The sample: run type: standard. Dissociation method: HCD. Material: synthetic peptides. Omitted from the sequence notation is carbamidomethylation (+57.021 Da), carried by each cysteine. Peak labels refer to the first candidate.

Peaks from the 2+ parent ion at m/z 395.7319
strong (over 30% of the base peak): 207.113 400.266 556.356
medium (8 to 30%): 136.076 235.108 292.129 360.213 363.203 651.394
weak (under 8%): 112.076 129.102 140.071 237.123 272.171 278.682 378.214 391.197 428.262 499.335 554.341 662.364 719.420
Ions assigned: 556.356 [y5], 207.113 [a2], 400.266 [y3], 360.213 [y6^2+], 235.108 [b2], 136.076 [imm(Y)], 292.129 [b3], 363.203 [a4], 278.682 [y5^2+], 499.335 [y4], 719.420 [y6], 391.197 [b4], 129.102 [y1-18]
Proposed sequence: AYGVPRK (very likely)
Elemental formula: C36H59N11O9 | Error: -0.6 ppm | Bonds covered: 4 of 6 | Neutral mass: 789.449 Da | Residues whose order the peaks leave open: P5-K7